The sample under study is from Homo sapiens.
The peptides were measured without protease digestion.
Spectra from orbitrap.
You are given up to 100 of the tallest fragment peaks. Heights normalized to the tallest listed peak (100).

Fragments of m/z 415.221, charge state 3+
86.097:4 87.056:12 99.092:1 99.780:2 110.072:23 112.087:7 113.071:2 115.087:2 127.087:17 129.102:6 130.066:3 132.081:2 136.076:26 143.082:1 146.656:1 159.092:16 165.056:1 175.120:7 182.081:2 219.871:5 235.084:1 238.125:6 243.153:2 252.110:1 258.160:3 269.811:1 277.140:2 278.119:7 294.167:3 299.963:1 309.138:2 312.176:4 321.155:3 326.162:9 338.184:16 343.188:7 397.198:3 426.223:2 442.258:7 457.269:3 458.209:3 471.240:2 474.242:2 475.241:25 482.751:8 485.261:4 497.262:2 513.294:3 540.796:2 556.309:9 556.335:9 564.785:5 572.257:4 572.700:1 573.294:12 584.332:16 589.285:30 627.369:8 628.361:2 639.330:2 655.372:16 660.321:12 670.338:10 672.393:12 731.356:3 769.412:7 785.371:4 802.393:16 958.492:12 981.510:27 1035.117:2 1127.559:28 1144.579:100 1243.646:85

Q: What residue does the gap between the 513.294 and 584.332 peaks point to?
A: A gap of 71.038 fits alanine (A), residue mass 71.037.

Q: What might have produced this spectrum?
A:
- VWRAAANHRY - 99%

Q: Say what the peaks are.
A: y9 = 1144.58, precursor = 1243.65, y4 = 589.29, y9-NH3 = 1127.56, immonium Y = 136.08, y3 = 475.24, immonium H = 110.07, b6 = 655.37, y7 = 802.39, y2 = 338.18, b5 = 584.33, immonium W = 159.09, immonium N = 87.06, y8 = 958.49, y5 = 660.32, a5 = 556.34, a6 = 627.37, internal-WR = 343.19, b3 = 442.26, immonium R-NH3 = 112.09, b7 = 769.41, y3++ = 238.13, internal-WRAA = 485.26, y4-NH3 = 572.26, y7-NH3 = 785.37, y6 = 731.36, b4 = 513.29, a2 = 258.16, internal-HR = 294.17, y2-NH3 = 321.16, y8-NH3++ = 471.24, internal-AA-CO = 115.09, y1 = 182.08, internal-NH = 252.11, internal-AA = 143.08

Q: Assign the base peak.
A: Assignment for m/z 1144.579: y9, i.e. the last 9 residues (WRAAANHRY), charge 1+.